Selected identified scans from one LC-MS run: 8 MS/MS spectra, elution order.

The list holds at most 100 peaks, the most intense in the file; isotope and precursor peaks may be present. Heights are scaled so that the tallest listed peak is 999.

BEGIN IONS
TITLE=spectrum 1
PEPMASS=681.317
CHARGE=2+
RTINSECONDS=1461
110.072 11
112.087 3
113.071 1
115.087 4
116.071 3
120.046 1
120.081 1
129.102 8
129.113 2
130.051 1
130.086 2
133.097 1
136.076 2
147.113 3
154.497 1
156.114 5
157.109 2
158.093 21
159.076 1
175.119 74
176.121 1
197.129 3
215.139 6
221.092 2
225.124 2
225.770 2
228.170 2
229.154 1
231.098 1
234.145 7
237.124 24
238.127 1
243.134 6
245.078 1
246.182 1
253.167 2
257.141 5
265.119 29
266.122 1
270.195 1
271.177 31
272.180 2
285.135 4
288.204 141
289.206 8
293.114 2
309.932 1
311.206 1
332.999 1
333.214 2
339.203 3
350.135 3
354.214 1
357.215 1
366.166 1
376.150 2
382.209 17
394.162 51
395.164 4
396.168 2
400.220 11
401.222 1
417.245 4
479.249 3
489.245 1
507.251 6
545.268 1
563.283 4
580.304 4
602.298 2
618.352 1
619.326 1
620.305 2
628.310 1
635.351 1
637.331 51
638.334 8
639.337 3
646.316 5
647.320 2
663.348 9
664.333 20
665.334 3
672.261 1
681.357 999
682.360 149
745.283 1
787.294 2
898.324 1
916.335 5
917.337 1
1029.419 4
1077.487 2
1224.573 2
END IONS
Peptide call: HFEEEDELVSK (0.90)
Modified residues: none
Precursor neutral mass: 1360.619 Da
Peak annotations: immonium H = 110.072, y1-H2O = 129.102, y2 = 234.145, b7 = 916.335, a2 = 257.141, b2 = 285.135, b8 = 1029.419, y1 = 147.113, b6 = 787.294, y1-NH3 = 130.086, y3 = 333.214, y10 = 1224.573, b7+i = 917.337, b5 = 672.261, immonium F = 120.081, b7-H2O = 898.324

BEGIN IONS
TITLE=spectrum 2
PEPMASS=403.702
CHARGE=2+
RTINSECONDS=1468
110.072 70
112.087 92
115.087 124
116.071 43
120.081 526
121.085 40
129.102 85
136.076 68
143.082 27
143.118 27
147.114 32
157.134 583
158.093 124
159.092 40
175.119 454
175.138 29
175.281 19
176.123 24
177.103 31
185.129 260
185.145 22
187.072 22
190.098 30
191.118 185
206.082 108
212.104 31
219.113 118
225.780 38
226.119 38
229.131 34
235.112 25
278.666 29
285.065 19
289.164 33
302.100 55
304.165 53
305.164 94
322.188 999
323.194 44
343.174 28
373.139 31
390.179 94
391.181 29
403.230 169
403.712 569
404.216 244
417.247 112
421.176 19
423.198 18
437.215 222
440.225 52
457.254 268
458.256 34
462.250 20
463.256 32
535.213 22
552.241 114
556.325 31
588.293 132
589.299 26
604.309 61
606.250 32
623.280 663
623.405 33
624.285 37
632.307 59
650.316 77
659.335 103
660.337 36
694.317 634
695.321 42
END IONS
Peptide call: FAMPNAR (0.90)
Modified residues: none
Precursor neutral mass: 805.389 Da
Peak annotations: immonium F = 120.081, y1 = 175.119, y4 = 457.254, a2 = 191.118, y5 = 588.293, y1-NH3 = 158.093, b2 = 219.113, y6 = 659.335, immonium R-NH3 = 112.087, y4-NH3 = 440.225, immonium F+i = 121.085, y6+i = 660.337, y4+i = 458.256, y4^2 = 229.131, y3-NH3 = 343.174, y5+i = 589.299, y1+i = 176.123

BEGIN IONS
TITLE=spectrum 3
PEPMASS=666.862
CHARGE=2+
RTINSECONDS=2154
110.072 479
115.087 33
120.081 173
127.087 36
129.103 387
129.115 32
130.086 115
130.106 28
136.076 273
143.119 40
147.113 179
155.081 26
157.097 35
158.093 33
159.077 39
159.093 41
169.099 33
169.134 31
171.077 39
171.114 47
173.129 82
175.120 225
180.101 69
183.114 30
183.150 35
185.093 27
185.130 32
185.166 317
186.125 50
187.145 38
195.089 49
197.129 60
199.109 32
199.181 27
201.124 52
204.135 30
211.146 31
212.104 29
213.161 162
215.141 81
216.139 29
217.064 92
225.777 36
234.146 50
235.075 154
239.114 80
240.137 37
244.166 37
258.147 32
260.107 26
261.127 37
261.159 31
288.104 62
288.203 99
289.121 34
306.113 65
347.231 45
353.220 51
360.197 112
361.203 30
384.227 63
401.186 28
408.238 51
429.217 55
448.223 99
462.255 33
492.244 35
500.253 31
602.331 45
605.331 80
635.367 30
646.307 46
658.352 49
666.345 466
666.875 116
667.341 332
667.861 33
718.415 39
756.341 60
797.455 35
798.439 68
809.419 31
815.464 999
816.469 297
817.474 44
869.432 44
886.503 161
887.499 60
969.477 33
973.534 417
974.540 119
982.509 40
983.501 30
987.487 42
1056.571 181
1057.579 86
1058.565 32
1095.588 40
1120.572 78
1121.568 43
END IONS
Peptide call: VIM(ox)SAPLSTELR (0.99)
Modified residues: oxidation on M3
Precursor neutral mass: 1331.709 Da
Peak annotations: y7 = 815.464, y9 = 973.534, a2 = 185.166, y7+i = 816.469, y1 = 175.120, y10-CH4SO = 1056.571, b2 = 213.161, y8 = 886.503, y9+i = 974.540, b3 = 360.197, y2 = 288.203, y10-CH4SO+i = 1057.579, y5 = 605.331, y10 = 1120.572, y7-NH3 = 798.439, internal-M(ox)SA = 306.113, internal-M(ox)SA-H2O = 288.104, y8+i = 887.499, b4-H2O = 429.217, y7^2 = 408.238, precursor-NH3^2 = 658.352, y7+2i = 817.474, y10+i = 1121.568, y6 = 718.415, y7-H2O = 797.455, y1-NH3 = 158.093, immonium R = 129.115, b5-H2O = 500.253, b3+i = 361.203

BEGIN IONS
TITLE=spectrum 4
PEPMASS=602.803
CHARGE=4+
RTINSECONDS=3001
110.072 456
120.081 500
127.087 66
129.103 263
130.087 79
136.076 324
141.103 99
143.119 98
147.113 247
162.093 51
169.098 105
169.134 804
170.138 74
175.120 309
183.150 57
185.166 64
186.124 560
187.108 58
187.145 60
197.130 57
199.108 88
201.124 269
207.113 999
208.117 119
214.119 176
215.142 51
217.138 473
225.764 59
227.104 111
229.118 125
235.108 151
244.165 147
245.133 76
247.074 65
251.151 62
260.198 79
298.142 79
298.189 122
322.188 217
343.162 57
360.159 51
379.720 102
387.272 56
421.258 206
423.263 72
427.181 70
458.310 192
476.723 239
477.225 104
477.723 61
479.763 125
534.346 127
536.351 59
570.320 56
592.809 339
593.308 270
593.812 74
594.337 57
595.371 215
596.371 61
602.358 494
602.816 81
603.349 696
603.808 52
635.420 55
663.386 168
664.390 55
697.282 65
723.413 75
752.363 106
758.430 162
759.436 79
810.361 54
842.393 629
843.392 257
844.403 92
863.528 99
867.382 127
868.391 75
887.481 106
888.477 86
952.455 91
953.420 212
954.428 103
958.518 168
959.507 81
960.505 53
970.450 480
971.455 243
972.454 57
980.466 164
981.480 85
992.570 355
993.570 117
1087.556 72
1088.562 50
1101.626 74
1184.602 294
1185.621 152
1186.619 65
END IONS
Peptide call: LMDIDSEHLGIPEAEYHAIVR (0.99)
Modified residues: none
Precursor neutral mass: 2407.183 Da
Peak annotations: a2 = 217.138, immonium H = 110.072, y10^2 = 592.809, immonium Y = 136.076, y1 = 175.120, y10 = 1184.602, y10^2+i = 593.308, internal-HAI = 322.188, y5 = 595.371, internal-HLGI = 421.258, y4 = 458.310, y8 = 958.518, y6 = 758.430, y8^2 = 479.763, y5^2 = 298.189, b14-H2O^2 = 752.363, y7 = 887.481, y6^2 = 379.720, y7+i = 888.477, internal-PEA = 298.142, y6+i = 759.436, b2 = 245.133, y10^2+2i = 593.812, y9 = 1087.556, internal-PEAE = 427.181, y5+i = 596.371, y3 = 387.272, b3 = 360.159, y9+i = 1088.562

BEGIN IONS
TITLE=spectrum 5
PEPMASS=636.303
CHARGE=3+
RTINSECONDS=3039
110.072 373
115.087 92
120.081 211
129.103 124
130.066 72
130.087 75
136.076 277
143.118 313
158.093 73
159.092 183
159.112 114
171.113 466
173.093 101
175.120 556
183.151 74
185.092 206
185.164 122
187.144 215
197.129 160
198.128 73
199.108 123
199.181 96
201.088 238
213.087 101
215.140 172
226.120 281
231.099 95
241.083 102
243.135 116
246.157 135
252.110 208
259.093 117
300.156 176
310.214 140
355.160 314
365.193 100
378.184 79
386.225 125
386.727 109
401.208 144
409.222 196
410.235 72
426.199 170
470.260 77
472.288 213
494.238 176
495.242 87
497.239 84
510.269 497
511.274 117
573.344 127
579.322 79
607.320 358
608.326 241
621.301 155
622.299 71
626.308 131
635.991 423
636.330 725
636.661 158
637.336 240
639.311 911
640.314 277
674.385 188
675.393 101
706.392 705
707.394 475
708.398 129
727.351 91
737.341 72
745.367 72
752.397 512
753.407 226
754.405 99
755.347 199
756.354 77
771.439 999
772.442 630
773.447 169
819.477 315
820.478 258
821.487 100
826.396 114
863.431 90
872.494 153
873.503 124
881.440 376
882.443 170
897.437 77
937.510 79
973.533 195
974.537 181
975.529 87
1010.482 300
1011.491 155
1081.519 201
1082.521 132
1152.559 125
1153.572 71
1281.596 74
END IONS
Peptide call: VAETPQEAAEEIETYAR (0.99)
Modified residues: none
Precursor neutral mass: 1905.887 Da
Peak annotations: y5 = 639.311, y1 = 175.120, y6 = 752.397, y4 = 510.269, b2 = 171.113, y7 = 881.440, internal-PQE = 355.160, a2 = 143.118, y8 = 1010.482, immonium Y = 136.076, y5+i = 640.314, y6+i = 753.407, y9 = 1081.519, y3 = 409.222, b3 = 300.156, y7+i = 882.443, internal-PQEA = 426.199, y5-H2O = 621.301, y8+i = 1011.491, b4 = 401.208, y2 = 246.157, y9+i = 1082.521, y10 = 1152.559, y4+i = 511.274, b8 = 826.396, y6+2i = 754.405, y7-H2O = 863.431, internal-PQEAA = 497.239, b9 = 897.437, y11 = 1281.596, y1-NH3 = 158.093, b7-H2O = 737.341, y5-H2O+i = 622.299, y10+i = 1153.572
Looks chimeric with: HNIELVLLTTPTTPTVR (3+, m/z 635.70): b2 = 252.110, b3 = 365.193, y4 = 472.288, b4 = 494.238, b5 = 607.320, y6 = 674.385, b6 = 706.392, y7 = 771.439, b7 = 819.477, y9 = 973.533

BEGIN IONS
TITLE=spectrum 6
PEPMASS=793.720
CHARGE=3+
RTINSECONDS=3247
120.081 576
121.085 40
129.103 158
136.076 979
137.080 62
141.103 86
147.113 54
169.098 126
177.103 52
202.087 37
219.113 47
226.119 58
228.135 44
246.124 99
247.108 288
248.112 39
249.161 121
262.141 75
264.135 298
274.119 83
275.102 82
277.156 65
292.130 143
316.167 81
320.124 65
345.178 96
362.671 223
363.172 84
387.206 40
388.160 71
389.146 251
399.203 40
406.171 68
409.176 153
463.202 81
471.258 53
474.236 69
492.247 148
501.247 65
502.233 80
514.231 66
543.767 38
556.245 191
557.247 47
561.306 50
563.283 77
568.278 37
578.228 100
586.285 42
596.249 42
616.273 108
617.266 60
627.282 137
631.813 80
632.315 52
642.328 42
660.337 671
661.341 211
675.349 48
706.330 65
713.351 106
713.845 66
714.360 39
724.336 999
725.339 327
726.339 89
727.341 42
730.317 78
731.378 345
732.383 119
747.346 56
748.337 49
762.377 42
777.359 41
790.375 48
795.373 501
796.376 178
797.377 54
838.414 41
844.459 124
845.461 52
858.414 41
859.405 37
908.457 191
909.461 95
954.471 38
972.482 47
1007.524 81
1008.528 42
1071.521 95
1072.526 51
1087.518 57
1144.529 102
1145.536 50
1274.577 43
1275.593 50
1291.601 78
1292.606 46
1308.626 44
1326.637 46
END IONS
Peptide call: QYNLDNKLDGFYIAPAFM(ox)DK (0.99)
Modified residues: oxidation on M18
Precursor neutral mass: 2378.138 Da
Peak annotations: y6 = 724.336, immonium Y = 136.076, y6-CH4SO = 660.337, immonium F = 120.081, y7 = 795.373, y7-CH4SO = 731.378, y6+i = 725.339, a2 = 264.135, b3-NH3 = 389.146, y6^2 = 362.671, y6-CH4SO+i = 661.341, y8 = 908.457, y4 = 556.245, y7+i = 796.376, y1-H2O = 129.103, y3 = 409.176, y4-CH4SO = 492.247, b2 = 292.130, y5 = 627.282, internal-AP = 169.098, y8-CH4SO = 844.459, internal-YI-CO = 249.161, y7-CH4SO+i = 732.383, b5-H2O = 616.273, b10-NH3 = 1144.529, internal-PAFM(ox)D = 578.228, y3-CH4SO = 345.178, y9 = 1071.521, y8+i = 909.461, y6+2i = 726.339, internal-AP-CO = 141.103, y6^2+i = 363.172, b2-H2O = 274.119, b2-NH3 = 275.102, y9-CH4SO = 1007.524, internal-PAF = 316.167, internal-PAFM(ox) = 463.202, b4-NH3 = 502.233, b11-NH3 = 1291.601, b6-H2O = 730.317, y5-CH4SO = 563.283, y2 = 262.141, b3-H2O = 388.160, b3 = 406.171, internal-YI = 277.156, b4-H2O = 501.247, y6-H2O = 706.330, internal-DGF = 320.124, immonium Y+i = 137.080, b9-NH3 = 1087.518, y7+2i = 797.377, y1 = 147.113, internal-LDNK = 471.258, y8-CH4SO+i = 845.461, y9+i = 1072.526, b10-NH3+i = 1145.536, y4+i = 557.247, b8-NH3 = 972.482, internal-AF = 219.113, b11-NH3+i = 1292.606, y12-CH4SO = 1326.637, internal-NL = 228.135, b11 = 1308.626, y9-CH4SO+i = 1008.528, y6+3i = 727.341, b7-H2O = 858.414, y7-H2O = 777.359, internal-APAF = 387.206, immonium F+i = 121.085, b9-H2O^2 = 543.767

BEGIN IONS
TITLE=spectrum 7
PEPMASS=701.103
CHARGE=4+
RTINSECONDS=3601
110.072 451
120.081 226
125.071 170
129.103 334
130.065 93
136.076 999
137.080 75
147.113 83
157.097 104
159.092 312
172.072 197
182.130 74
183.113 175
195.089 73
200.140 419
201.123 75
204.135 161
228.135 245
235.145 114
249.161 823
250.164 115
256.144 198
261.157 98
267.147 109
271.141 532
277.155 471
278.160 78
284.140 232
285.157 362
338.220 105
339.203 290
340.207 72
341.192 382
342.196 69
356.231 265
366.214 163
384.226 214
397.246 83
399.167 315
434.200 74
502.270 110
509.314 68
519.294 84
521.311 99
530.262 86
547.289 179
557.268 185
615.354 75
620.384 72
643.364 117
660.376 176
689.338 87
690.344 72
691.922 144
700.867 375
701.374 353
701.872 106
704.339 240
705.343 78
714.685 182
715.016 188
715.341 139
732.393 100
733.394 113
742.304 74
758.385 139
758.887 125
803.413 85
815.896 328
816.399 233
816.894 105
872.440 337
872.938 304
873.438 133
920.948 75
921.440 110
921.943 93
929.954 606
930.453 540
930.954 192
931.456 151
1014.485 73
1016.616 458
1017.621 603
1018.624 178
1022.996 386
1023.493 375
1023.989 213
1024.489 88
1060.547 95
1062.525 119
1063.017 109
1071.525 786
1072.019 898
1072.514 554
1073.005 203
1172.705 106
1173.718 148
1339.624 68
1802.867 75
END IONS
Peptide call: IYVGNIPWDIDDARLEQVFSEHGK (0.99)
Modified residues: none
Precursor neutral mass: 2800.383 Da
Peak annotations: immonium Y = 136.076, y18^2+i = 1072.019, a2 = 249.161, y18^2 = 1071.525, y16^2 = 929.954, y18^2+2i = 1072.514, y16^2+i = 930.453, internal-VGN = 271.141, b2 = 277.155, immonium H = 110.072, y17^2 = 1022.996, y3 = 341.192, y17^2+i = 1023.493, y15^2 = 872.440, y1-H2O = 129.103, y14^2 = 815.896, internal-PWD = 399.167, immonium W = 159.092, y15^2+i = 872.938, y6 = 704.339, y14^2+i = 816.399, internal-PW = 284.140, immonium F = 120.081, y17^2+2i = 1023.989, internal-PW-CO = 256.144, internal-GN = 172.072, y16^2+2i = 930.954, y18^3+i = 715.016, y5 = 557.268, y18^3 = 714.685, b5 = 547.289, b6 = 660.376, y2 = 204.135, y16^2+3i = 931.456, y13^2 = 758.385, y15^2+2i = 873.438, y13^2+i = 758.887, y18-H2O^2 = 1062.525, a2+i = 250.164, y16-NH3^2 = 921.440, y18-H2O^2+i = 1063.017, y14^2+2i = 816.894, internal-VG = 157.097, y16-NH3^2+i = 921.943, y17^2+3i = 1024.489, b5-NH3 = 530.262, y7 = 803.413, a5 = 519.294, y1 = 147.113, y6+i = 705.343, b2+i = 278.160, immonium Y+i = 137.080, y16-H2O^2 = 920.948, internal-PWDIDD = 742.304, internal-HG = 195.089, y17-NH3^2 = 1014.485, y3+i = 342.196
Looks chimeric with: QVGVPSIVVFLNK (2+, m/z 700.42): b2 = 228.135, y2 = 261.157, b3 = 285.157, b4 = 384.226, y4 = 521.311, y5 = 620.384, y9 = 1016.616, y11 = 1172.705

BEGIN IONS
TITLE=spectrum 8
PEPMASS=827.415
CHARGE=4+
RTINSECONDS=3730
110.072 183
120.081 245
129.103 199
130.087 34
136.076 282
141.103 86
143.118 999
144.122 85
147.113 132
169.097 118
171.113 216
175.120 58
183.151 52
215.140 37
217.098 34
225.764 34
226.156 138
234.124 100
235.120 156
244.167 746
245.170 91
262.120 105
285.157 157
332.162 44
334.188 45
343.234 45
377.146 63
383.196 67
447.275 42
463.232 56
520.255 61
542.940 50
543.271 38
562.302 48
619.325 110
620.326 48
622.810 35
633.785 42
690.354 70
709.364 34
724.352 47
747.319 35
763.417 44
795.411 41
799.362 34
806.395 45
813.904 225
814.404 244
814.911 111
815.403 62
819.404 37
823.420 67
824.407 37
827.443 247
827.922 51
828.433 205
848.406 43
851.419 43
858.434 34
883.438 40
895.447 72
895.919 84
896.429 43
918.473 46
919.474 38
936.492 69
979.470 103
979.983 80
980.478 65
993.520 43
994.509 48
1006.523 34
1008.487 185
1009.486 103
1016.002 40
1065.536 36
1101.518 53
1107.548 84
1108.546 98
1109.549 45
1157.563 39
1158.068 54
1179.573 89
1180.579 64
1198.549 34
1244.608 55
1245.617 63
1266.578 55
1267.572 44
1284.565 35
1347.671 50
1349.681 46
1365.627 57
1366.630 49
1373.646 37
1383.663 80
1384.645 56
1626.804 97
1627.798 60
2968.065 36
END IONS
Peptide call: GINFDLPHVIGDAPAYPGVEHVGGDMFASVPK (0.99)
Modified residues: none
Precursor neutral mass: 3305.631 Da
Peak annotations: a2 = 143.118, y2 = 244.167, immonium Y = 136.076, immonium F = 120.081, y16^2+i = 814.404, y16^2 = 813.904, b2 = 171.113, y1-H2O = 129.103, y10 = 1008.487, immonium H = 110.072, b3 = 285.157, internal-PH = 235.120, y2-H2O = 226.156, y1 = 147.113, internal-AP = 169.097, y16^2+2i = 814.911, internal-PHVIGD = 619.325, internal-NF = 262.120, y10+i = 1009.486, y19^2 = 979.470, internal-NF-CO = 234.124, y11+i = 1108.546, y16 = 1626.804, y2+i = 245.170, internal-AP-CO = 141.103, a2+i = 144.122, y11 = 1107.548, y17^2 = 895.447, internal-PGVE = 383.196, y12+i = 1245.617, internal-NFD = 377.146, internal-PGVEH = 520.255, y16+i = 1627.798, internal-DLPH = 463.232, y12 = 1244.608, y23^2+i = 1158.068, y16^3 = 542.940, internal-PHVIGD+i = 620.326, b13 = 1349.681, internal-PHV = 334.188, y11+2i = 1109.549, y3 = 343.234, internal-PAY = 332.162, b9 = 993.520, internal-LPHV = 447.275, y23^2 = 1157.563, y16^3+i = 543.271, y13 = 1373.646, y12^2 = 622.810, y1-NH3 = 130.087

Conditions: Peptides were produced with trypsin as the protease. The technique used to fragment the peptides was HCD.